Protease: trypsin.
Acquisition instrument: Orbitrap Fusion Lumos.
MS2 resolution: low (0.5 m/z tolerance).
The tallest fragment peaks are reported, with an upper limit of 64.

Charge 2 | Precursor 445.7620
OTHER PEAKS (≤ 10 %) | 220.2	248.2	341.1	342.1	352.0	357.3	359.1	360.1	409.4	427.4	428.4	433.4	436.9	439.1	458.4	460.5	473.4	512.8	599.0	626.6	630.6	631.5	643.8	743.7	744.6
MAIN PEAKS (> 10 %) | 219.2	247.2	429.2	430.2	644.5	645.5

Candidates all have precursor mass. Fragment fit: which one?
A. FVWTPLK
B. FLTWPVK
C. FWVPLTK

A. Totals of matched b and y ions: 8 for A, 4 for B and 6 for C.

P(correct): 99%
Fragment assignments:
a2: 219.2
b2: 247.2
precursor-H2O²⁺: 436.9
y4: 458.4
y5: 644.5
y5 13C: 645.5
b6: 744.6